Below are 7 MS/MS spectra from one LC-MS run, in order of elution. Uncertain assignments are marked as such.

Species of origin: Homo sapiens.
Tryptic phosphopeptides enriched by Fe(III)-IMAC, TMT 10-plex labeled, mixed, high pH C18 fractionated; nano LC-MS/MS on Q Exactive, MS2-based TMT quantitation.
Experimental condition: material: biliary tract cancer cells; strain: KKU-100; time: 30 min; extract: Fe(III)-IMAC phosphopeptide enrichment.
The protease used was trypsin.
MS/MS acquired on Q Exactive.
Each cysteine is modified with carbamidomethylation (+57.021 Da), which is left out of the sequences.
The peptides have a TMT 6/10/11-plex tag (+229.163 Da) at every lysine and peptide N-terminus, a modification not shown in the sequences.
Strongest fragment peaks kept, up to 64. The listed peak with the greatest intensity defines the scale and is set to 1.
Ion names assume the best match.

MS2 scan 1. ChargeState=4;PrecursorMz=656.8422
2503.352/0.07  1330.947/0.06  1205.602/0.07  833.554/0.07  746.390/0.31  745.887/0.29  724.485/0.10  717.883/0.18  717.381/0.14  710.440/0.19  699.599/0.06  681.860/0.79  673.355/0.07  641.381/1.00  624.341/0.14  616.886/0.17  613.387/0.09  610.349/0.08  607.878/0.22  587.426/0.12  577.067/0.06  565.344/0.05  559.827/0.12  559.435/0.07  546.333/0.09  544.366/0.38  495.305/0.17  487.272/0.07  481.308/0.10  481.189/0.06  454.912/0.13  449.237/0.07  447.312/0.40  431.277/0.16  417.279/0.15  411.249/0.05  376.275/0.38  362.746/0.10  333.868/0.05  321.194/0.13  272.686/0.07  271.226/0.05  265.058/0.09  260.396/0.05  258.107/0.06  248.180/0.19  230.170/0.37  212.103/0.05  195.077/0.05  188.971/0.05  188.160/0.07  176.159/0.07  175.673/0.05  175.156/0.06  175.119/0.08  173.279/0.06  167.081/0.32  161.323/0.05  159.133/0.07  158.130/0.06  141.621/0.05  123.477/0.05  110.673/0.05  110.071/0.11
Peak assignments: imm(H) at 110.071; whole tag at 230.170; int. QE at 258.107; int. PS[+79.9663] at 265.058; y3^2 at 272.686; b2^2 at 362.746; y1 at 376.275; b3^2 at 431.277; y2 at 447.312; b7^3 at 454.912; b4^2 at 495.305; y3 at 544.366; a1 at 559.435; b5^2 at 559.827; b1 at 587.426; y4-98 at 613.387; b6^2 at 624.341; b7^2 at 681.860; y5-98 at 710.440; b8^2 at 717.381; b8^2 13C at 717.883; b2 at 724.485; b9^2 at 745.887; b9^2 13C at 746.390; a3 at 833.554
Call: KHHQEEDAGPTQPS[+79.9663]PAK [0.99]
Chemical formula: C102[13C]12H182N28[15N]3O37P
Precursor mass error: +1.2 ppm
Explained intensity: 55%
Species: Homo sapiens
Observed mass: 2623.340 Da
Order not shown by the fragments: P10-S14

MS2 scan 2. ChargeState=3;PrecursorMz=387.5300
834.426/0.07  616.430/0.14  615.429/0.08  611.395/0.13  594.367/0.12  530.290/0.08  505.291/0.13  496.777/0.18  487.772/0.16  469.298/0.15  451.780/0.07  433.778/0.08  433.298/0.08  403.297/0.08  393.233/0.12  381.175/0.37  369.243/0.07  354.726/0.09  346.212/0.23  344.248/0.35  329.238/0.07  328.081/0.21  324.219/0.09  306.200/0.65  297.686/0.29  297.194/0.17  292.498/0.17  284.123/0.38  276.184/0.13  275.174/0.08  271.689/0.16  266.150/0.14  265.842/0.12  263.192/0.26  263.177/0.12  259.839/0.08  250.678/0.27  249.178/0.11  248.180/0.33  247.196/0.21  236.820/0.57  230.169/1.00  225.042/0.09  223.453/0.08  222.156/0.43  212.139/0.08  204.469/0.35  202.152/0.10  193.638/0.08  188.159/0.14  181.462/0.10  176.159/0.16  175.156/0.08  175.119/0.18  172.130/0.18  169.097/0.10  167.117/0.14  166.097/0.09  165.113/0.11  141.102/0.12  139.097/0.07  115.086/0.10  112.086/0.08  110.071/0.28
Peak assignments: -
Call: no reliable match
Observed mass: 1159.568 Da

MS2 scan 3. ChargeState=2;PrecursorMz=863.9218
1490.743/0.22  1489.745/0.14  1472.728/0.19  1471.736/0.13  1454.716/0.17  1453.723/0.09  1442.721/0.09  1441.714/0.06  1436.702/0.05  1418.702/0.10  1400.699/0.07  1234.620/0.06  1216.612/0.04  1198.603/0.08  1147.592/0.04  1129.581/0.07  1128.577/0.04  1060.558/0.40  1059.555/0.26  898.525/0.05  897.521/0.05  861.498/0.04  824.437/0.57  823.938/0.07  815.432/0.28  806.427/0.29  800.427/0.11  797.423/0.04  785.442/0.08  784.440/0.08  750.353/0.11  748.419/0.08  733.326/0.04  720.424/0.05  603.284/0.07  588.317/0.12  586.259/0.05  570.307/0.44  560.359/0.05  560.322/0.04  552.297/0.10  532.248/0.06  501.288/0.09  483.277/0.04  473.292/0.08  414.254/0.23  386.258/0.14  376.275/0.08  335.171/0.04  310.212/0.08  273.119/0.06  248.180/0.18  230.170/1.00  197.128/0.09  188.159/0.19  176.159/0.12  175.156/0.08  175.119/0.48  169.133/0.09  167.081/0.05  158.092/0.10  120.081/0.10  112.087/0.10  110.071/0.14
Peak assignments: imm(R-17) at 112.087; imm(F) at 120.081; y1-17 at 158.092; y1 at 175.119; whole tag at 230.170; y2-17 at 273.119; int. PVI at 310.212; a2 at 386.258; b2 at 414.254; a3 at 473.292; b3-18 at 483.277; b3 at 501.288; y5 at 532.248; b4-98 at 570.307; y6-17 at 586.259; y6 at 603.284; y7-17 at 733.326; y7 at 750.353; y10 at 1059.555; y11-98 at 1128.577
Call: PSSS[+79.9663]PVIFAGGQDR [0.98]
Chemical formula: C69[13C]4H117N19[15N]O26P
Precursor mass error: +0.0 ppm
Explained intensity: 41%
Species: Homo sapiens
Observed mass: 1725.829 Da
Order not shown by the fragments: P1-S2, P5-I7, G10-D13

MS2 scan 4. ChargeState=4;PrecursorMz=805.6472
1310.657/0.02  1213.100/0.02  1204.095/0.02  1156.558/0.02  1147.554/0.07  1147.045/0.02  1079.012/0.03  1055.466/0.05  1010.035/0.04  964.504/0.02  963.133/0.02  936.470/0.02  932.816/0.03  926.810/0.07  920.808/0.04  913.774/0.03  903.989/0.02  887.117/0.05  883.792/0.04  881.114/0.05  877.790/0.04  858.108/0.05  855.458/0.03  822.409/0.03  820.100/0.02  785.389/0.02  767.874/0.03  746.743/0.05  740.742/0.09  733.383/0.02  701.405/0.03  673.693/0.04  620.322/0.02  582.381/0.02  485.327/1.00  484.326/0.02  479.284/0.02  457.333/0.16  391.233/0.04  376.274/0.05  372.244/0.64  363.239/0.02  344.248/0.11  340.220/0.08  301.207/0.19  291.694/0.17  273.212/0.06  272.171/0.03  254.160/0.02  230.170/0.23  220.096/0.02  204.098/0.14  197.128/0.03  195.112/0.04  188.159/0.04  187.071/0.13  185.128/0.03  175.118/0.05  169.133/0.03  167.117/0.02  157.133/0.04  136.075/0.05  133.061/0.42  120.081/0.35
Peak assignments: imm(F) at 120.081; y1 at 133.061; imm(Y) at 136.075; int. AI-28 at 157.133; int. PP-28 at 167.117; int. PV-28 at 169.133; int. AI at 185.128; y2-17 at 187.071; int. PP at 195.112; int. PV at 197.128; y2 at 204.098; whole tag at 230.170; int. RP at 254.160; a1 at 273.212; b1 at 301.207; a2 at 344.248; b2 at 372.244; int. PPPV at 391.233; a3 at 457.333; b3 at 485.327; b4 at 582.381
Call: AAIPPPVYEEQDRPRS[+79.9663]PTGPSNSFLAN [0.30]; AAIPPPVYEEQDRPRSPTGPSNS[+79.9663]FLAN [0.10]; AAIPPPVYEEQDRPRSPTGPS[+79.9663]NSFLAN [0.10]; AAIPPPVY[+79.9663]EEQDRPRSPTGPSNSFLAN [0.05]
Same sequence; the site is what is uncertain.
Observed mass: 3218.560 Da

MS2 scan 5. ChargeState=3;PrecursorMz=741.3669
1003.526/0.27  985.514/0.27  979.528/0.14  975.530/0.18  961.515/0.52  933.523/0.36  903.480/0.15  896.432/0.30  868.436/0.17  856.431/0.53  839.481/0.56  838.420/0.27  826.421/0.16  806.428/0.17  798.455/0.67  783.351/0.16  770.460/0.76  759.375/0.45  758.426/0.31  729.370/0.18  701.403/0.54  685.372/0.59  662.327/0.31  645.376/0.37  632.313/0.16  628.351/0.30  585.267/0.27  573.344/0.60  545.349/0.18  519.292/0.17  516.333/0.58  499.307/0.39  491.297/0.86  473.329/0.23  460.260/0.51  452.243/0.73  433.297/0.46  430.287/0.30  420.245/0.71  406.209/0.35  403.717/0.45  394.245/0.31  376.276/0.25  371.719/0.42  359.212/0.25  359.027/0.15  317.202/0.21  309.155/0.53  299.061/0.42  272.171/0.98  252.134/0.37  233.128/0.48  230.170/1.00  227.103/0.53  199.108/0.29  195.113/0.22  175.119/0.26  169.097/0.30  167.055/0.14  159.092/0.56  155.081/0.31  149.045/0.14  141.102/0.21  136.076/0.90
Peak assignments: imm(Y) at 136.076; whole tag at 230.170; b1 at 317.202; y5-64^2 at 371.719; y1 at 376.276; y5^2 at 403.717; y6-64^2 at 420.245; b2 at 430.287; y2 at 433.297; y6^2 at 452.243; b3-98 at 499.307; y3-64 at 516.333; b4-98 at 628.351; y4-64 at 645.376; b5-98 at 685.372; b5 at 783.351; b6-98 at 798.455; y5 at 806.428; y6-64 at 839.481; a6 at 868.436; b6 at 896.432; y6 at 903.480; b7-98 at 961.515
Call: SLS[+79.9663]EGLYPYPPEM[+15.9949]GK [0.99]
Chemical formula: C92[13C]8H155N18[15N]2O32PS
Precursor mass error: +0.2 ppm
Explained intensity: 42%
Species: Homo sapiens
Observed mass: 2221.079 Da
Order not shown by the fragments: S3-G5, Y7-Y9, P11-M13

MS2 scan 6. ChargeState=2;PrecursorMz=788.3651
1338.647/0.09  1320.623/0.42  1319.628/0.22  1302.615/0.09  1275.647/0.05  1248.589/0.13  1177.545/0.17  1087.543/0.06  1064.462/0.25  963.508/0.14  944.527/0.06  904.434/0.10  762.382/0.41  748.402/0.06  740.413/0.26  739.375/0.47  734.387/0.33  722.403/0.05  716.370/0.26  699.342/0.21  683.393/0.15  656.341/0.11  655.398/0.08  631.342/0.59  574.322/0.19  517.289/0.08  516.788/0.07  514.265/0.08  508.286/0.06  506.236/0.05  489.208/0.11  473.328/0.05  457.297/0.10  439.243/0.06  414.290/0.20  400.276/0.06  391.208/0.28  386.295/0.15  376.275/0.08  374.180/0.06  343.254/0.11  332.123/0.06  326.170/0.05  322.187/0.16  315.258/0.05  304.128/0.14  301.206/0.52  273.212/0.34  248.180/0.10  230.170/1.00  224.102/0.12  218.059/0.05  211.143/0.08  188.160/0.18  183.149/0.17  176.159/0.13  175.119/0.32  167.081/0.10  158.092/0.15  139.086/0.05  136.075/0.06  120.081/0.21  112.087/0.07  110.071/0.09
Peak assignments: imm(R-17) at 112.087; imm(F) at 120.081; y1-17 at 158.092; y1 at 175.119; int. PL-28 at 183.149; int. PL at 211.143; int. CG at 218.059; whole tag at 230.170; a1 at 273.212; b1 at 301.206; y2 at 322.187; int. PLD at 326.170; a2 at 386.295; y3-98 at 391.208; b2 at 414.290; y4-98 at 506.236; b3 at 574.322; b4 at 631.342; y6-98 at 716.370; a5 at 734.387; prec-98^2 at 739.375; b5 at 762.382; y8-98 at 904.434; y9-98 at 1064.462; b8 at 1087.543; y10-98 at 1177.545
Call: AICGMPLDS[+79.9663]FR [0.99]
Chemical formula: C62[13C]4H108N16[15N]O21PS2
Precursor mass error: -2.1 ppm
Explained intensity: 62%
Species: Homo sapiens
Observed mass: 1574.716 Da
Specificity: one end was not made by the enzyme
Order not shown by the fragments: P6-D8

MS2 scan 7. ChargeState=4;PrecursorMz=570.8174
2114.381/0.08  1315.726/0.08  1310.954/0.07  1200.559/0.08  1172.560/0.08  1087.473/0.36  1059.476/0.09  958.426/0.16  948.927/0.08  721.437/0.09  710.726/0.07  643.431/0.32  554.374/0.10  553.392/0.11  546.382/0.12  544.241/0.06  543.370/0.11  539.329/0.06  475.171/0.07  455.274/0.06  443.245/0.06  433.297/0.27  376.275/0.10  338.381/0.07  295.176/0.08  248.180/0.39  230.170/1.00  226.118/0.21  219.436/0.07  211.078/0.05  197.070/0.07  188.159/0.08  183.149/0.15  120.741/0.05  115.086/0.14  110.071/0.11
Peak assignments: whole tag at 230.170; y1 at 376.275; y2 at 433.297; y3 at 546.382; y4 at 643.431; b7 at 958.426; a8 at 1059.476; b8 at 1087.473; a9 at 1172.560; b9 at 1200.559
Call: ATNES[-18.0106]EDEIPQLVPIGK [0.20]; AT[-18.0106]NESEDEIPQLVPIGK [0.15]
Same sequence; the site is what is uncertain.
Observed mass: 2279.240 Da